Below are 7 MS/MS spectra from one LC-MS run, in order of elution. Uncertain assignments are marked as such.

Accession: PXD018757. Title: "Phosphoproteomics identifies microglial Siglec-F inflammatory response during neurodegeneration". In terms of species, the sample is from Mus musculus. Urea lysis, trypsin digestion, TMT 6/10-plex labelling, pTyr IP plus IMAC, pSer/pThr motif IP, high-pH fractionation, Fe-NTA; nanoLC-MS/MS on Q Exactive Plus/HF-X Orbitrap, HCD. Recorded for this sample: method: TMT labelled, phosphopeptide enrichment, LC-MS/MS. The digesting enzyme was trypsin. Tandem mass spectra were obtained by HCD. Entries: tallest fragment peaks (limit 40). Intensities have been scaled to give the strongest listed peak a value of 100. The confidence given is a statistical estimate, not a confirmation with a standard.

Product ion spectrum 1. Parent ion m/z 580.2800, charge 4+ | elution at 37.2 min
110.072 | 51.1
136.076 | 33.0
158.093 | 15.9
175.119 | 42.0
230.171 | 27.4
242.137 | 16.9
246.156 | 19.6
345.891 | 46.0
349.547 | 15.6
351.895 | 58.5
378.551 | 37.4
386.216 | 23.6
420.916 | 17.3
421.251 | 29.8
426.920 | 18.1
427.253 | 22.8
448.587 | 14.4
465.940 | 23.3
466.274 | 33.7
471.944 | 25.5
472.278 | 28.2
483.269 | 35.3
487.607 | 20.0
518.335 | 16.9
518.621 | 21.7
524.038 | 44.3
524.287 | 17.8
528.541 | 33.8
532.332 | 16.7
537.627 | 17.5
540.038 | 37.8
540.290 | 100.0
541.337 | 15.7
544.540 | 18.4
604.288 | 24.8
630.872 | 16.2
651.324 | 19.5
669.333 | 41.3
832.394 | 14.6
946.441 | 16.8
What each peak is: y1 175.119 | y2 246.156 | y6 604.288 | b6^2 541.337 | y1-NH3 158.093 | y4-CH4SO 386.216 | y5-CH4SO 483.269 | y6-CH4SO 540.290 | y7-CH4SO 669.333 | b6-H2O^2 532.332 | imm(H) 110.072 | imm(Y) 136.076 | tag ion 230.171
First choice: [+229.1629]-RGSK[+229.1629]GHM[+15.9949]NY[+79.9663]EGPGM[+15.9949]AR (moderate); alternatively [+229.1629]-RGS[+79.9663]K[+229.1629]GHM[+15.9949]NYEGPGM[+15.9949]AR (very weak)
Positional isomers that this scan does not fully resolve.
Observed mass: 2317.091 Da

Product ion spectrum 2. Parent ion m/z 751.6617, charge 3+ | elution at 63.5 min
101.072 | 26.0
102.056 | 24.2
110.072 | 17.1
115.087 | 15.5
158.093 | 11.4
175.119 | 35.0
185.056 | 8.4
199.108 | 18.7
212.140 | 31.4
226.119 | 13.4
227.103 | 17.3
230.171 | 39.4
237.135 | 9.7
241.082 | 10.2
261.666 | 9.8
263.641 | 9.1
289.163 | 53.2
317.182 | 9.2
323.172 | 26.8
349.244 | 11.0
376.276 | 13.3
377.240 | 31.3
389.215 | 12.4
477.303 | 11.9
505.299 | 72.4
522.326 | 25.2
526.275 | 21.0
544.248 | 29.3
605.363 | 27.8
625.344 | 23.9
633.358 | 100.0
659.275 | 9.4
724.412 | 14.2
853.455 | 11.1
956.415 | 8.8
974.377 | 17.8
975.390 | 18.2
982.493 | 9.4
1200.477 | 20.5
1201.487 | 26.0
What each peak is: y1 175.119 | y3 289.163 | b1 377.240 | b2 505.299 | b3 633.358 | y1-NH3 158.093 | y6-H3PO4 544.248 | y7-H3PO4 659.275 | y10-H3PO4 974.377 | y12-H3PO4 1200.477 | a1 349.244 | a2 477.303 | a3 605.363 | internal PE-CO 199.108 | internal QP 226.119 | internal PE 227.103 | internal QPP 323.172 | imm(Q) 101.072 | imm(E) 102.056 | tag ion 230.171 | y12-H3PO4 M+1 1201.487
First choice: [+229.1629]-FQQPPQPEGEEDAS[+79.9663]DGGR (very strong)
Calculated mass: 2251.9586 Da | Observed mass: 2251.963 Da | Residues whose order the peaks leave open: P4-D15

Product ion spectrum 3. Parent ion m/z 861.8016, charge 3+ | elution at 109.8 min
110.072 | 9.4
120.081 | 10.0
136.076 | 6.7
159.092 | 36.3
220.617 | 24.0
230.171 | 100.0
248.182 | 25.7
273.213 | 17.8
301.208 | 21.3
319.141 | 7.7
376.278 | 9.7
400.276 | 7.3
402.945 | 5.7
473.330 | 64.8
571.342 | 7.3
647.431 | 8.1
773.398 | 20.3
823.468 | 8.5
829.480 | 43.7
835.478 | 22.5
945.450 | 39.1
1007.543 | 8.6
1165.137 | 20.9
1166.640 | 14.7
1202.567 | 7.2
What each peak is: y1 376.278 | y2 473.330 | b1 301.208 | b2 400.276 | b4 571.342 | b6 773.398 | b8 945.450 | b10 1202.567 | a1 273.213 | imm(W) 159.092 | tag ion 230.171
First choice: [+229.1629]-AVGNSDGDWAVATLK[+229.1629]S[+79.9663]PK[+229.1629] (strong); alternatively [+229.1629]-AVGNSDGDWAVAT[+79.9663]LK[+229.1629]SPK[+229.1629] (very weak)
Positional isomers that this scan does not fully resolve.
Calculated mass: 2582.3714 Da | Observed mass: 2582.383 Da | Residues whose order the peaks leave open: G3-N4, S5-D6, G7-D8, W9-A10, V11-S16

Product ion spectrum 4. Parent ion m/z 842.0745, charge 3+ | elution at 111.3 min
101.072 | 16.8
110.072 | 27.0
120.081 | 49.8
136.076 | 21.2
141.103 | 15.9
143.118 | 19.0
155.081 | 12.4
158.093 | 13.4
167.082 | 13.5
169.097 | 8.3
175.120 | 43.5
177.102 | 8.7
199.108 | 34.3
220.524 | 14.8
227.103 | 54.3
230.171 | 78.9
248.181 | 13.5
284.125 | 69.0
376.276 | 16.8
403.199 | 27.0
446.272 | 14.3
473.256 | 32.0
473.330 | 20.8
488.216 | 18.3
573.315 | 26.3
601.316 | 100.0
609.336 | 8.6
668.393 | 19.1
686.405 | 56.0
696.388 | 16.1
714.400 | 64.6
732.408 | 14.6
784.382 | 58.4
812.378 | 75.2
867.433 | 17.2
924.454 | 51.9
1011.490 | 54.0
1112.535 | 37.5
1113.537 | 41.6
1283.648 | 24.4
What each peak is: y1 175.120 | y4 446.272 | y5 609.336 | y8 867.433 | y9 924.454 | y10 1011.490 | y11 1112.535 | b5 812.378 | y1-NH3 158.093 | b3-H3PO4 473.256 | b4-H3PO4 601.316 | b5-H3PO4 714.400 | a5 784.382 | internal PE-CO 199.108 | internal PE 227.103 | internal PEG 284.125 | internal PEGFG 488.216 | imm(Q) 101.072 | imm(F) 120.081 | imm(Y) 136.076 | tag ion 230.171 | y11 M+1 1113.537
First choice: [+229.1629]-SSS[+79.9663]QIPEGFGLTSGGSNYSLAR (moderate); alternatively [+229.1629]-SS[+79.9663]SQIPEGFGLTSGGSNYSLAR (very weak); alternatively [+229.1629]-S[+79.9663]SSQIPEGFGLTSGGSNYSLAR (very weak)
Positional isomers that this scan does not fully resolve.
Observed mass: 2523.202 Da

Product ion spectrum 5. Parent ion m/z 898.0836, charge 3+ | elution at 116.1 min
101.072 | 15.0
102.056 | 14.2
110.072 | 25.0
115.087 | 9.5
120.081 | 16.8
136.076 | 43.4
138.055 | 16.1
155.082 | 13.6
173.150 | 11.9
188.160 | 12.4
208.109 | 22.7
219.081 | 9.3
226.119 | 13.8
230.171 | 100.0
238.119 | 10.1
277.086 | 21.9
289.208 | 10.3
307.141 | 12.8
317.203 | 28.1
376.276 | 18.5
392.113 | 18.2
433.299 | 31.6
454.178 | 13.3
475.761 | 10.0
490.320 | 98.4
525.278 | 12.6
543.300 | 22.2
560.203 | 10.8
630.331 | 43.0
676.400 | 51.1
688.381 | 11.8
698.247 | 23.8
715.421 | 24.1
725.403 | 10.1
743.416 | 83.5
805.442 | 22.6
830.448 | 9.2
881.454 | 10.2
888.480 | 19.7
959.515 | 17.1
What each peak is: y1 376.276 | y2 433.299 | y3 490.320 | y4 676.400 | y5 805.442 | b1 317.203 | b3 543.300 | b4 630.331 | b5 743.416 | b6 830.448 | y6-CH4SO 888.480 | y7-CH4SO 959.515 | b5-H2O 725.403 | a1 289.208 | a5 715.421 | internal AM[+15.9949] 219.081 | internal M[+15.9949]E 277.086 | internal M[+15.9949]ED 392.113 | internal PAM[+15.9949]ED 560.203 | imm(E) 102.056 | tag ion 230.171
First choice: [+229.1629]-SPESLSS[+79.9663]PAM[+15.9949]EDLAM[+15.9949]EWGGK[+229.1629] (very strong)
Calculated mass: 2691.2215 Da | Observed mass: 2691.229 Da | Residues whose order the peaks leave open: P2-E3, S7-M15

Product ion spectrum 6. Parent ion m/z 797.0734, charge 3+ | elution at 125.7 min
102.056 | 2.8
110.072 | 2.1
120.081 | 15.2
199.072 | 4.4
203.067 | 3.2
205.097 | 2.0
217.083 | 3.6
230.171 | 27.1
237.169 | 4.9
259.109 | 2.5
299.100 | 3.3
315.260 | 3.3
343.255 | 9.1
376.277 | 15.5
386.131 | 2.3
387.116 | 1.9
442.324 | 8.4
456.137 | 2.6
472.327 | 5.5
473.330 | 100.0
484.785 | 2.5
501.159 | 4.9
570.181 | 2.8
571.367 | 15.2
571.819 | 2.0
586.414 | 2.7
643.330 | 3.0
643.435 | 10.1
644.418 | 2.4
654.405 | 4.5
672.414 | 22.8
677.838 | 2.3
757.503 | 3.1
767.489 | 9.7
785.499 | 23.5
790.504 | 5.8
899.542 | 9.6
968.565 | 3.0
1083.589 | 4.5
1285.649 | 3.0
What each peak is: y1 376.277 | y2 473.330 | y2^2 237.169 | y3 586.414 | y4 643.435 | y5 790.504 | b1 343.255 | b2 442.324 | b3 571.367 | b4 672.414 | b5 785.499 | b6 899.542 | b4-H2O 654.405 | b5-H2O 767.489 | b7-H3PO4 968.565 | b8-H3PO4 1083.589 | b10-H3PO4 1285.649 | a1 315.260 | a4 644.418 | a5 757.503 | internal SE-H2O 199.072 | internal DS 203.067 | internal FG 205.097 | internal SE 217.083 | imm(E) 102.056 | imm(F) 120.081 | tag ion 230.171
First choice: [+229.1629]-IVETINS[+79.9663]DSDSEFGIPK[+229.1629] (strong)
Calculated mass: 2388.1867 Da | Observed mass: 2388.198 Da | Residues whose order the peaks leave open: S7-E12

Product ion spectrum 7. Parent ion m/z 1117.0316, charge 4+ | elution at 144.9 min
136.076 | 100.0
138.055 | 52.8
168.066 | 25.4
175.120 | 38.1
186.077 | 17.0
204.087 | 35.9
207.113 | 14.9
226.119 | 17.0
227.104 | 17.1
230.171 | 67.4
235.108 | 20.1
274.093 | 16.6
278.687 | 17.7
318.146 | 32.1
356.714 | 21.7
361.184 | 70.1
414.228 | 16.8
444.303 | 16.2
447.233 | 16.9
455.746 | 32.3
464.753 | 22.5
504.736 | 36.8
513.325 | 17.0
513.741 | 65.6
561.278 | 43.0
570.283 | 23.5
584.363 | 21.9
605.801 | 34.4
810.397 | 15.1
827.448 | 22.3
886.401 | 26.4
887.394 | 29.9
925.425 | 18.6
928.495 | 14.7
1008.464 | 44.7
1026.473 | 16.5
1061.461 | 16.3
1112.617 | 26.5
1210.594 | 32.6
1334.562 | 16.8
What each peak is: y1 175.120 | y3 361.184 | y8 886.401 | b2 444.303 | b5 810.397 | b6 925.425 | b7 1026.473 | b9 1210.594 | b3-H3PO4 513.325 | b4-H3PO4 584.363 | b6-H3PO4 827.448 | b7-H3PO4 928.495 | b7-H2O 1008.464 | b9-H3PO4 1112.617 | internal AY-CO 207.113 | internal AY 235.108 | imm(Y) 136.076 | tag ion 230.171
First choice: [+229.1629]-TIS[+79.9663]AQDTLAYATALLNEK[+229.1629]EQSGSSNGSESSPANENGER (strong)
Calculated mass: 4464.0971 Da | Observed mass: 4464.097 Da | Residues whose order the peaks leave open: T1-I2, S3-Q5, L8-A9, Y10-S30, P31-N35, G36-E37